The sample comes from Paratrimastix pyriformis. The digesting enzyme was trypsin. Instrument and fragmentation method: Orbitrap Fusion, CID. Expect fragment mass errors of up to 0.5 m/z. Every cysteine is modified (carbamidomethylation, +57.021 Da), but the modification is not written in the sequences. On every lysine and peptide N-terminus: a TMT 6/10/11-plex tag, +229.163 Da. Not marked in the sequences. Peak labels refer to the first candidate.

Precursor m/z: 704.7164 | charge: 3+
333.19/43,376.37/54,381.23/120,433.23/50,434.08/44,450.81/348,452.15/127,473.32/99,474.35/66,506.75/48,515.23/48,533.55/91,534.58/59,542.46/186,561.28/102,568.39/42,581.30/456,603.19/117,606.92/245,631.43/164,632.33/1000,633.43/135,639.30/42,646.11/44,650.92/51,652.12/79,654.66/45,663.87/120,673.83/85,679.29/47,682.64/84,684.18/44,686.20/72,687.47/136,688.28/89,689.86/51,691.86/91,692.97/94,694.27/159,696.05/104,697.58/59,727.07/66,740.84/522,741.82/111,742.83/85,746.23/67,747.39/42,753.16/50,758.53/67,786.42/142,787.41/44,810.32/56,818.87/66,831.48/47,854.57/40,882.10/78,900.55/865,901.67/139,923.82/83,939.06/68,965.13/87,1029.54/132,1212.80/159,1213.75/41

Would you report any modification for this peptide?
No.

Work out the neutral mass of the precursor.
2111.127 Da, from (m/z − 1.00728) × 3.

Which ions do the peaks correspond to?
632.33 (b4), 900.55 (y7), 740.84 (y13²⁺), 450.81 (y7²⁺), 606.92 (b10²⁺), 542.46 (b9²⁺), 786.42 (b6), 901.67 (y7 13C), 633.43 (b4 13C), 1029.54 (y8), 663.87 (y11²⁺), 603.19 (y4), 561.28 (b3), 515.23 (y8²⁺), 787.41 (b6 13C)

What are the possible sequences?
FLAAPGPEAEPTVEWLR
Certainty: near certain
Other candidates: -

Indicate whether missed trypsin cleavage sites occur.
There are none.

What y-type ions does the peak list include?
y4, y7, y8, y11 and y13.

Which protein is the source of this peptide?
F-box domain-containing protein (PAPYR_908, A0ABQ8UW17), residues 167 to 183.